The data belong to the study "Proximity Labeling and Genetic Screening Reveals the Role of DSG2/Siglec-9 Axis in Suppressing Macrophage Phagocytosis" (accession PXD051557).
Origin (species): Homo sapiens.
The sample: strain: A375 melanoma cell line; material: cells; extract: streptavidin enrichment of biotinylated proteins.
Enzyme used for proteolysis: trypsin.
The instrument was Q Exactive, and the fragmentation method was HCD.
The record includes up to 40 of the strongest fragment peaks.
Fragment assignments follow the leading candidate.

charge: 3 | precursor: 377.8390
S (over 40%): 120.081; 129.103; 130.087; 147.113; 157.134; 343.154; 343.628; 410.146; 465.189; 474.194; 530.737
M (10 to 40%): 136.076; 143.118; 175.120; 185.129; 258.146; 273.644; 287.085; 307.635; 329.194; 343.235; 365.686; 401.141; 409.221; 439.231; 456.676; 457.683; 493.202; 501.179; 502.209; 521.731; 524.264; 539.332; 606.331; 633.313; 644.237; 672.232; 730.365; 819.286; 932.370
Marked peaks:
m/z 129.103: y1-18
m/z 130.087: y1-17
m/z 136.076: Y immonium
m/z 147.113: y1
m/z 157.134: a2
m/z 185.129: b2
m/z 258.146: y2-18
m/z 465.189: y9-18^2
m/z 474.194: y9^2
m/z 521.731: y10-18^2
m/z 530.737: y10^2
Call: ALAAGGYDVEK plus a calcium ion in place of two protons (+37.947 Da), site not determined
Est. probability: 40%
Close rivals: something else, probability 60%
Precursor neutral mass: 1130.495 Da